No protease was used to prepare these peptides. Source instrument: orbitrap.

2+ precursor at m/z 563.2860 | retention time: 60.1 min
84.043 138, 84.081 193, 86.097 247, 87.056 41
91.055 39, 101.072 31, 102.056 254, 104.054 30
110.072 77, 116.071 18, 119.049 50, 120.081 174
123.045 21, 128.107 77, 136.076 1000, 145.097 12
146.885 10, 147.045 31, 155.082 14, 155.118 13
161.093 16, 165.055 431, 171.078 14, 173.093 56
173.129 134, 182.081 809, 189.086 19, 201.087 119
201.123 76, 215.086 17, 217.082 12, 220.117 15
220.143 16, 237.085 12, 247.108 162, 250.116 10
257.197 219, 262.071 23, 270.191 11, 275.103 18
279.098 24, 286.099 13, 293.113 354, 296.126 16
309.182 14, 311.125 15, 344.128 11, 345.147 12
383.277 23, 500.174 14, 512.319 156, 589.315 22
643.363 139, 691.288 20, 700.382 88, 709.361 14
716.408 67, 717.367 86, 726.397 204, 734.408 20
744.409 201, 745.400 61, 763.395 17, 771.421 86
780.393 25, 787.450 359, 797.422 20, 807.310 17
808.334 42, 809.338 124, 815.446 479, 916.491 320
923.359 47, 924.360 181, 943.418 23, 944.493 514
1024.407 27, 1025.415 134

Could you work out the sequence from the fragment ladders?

Precursor m/z 563.2860 at 2+ works out to 1124.557 Da neutral mass.

The b ions, taken from the N-terminus, build up from a proton (1.007):
b2 270.191: +269.184 = a gap that fits L/I + R (order open)
b3 383.277: +113.086 = L/I
b4 512.319: +129.042 = E
b5 643.363: +131.044 = M
b6 744.409: +101.046 = T
b7 815.446: +71.037 = A
b8 944.493: +129.047 = E
Between the last b ion and the whole peptide (MH+ - H2O): 163.06 = Y

That gives [269.184 Da]LEMTAEY; these steps do not settle the rest. Mass does not tell L from I, so L stands for either.

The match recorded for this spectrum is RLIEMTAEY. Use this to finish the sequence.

RL accounts for the 269.184 gap (calc. 269.185).
Its calculated mass is 1124.554 Da, and the precursor gives 1124.557.

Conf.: 0.99
Assigned peaks:
ion	m/z
y1	182.081
y2	311.125
b2	270.191
b3	383.277
b4	512.319
b5	643.363
b6	744.409
b7	815.446
b8	944.493
y2-H2O	293.113
b6-H2O	726.397
a7	787.450
a8	916.491
internal-TA-CO	145.097
internal-TA-H2O	155.082
internal-TA	173.093
internal-AE	201.087
L/I immonium	86.097
E immonium	102.056
M immonium	104.054
Y immonium	136.076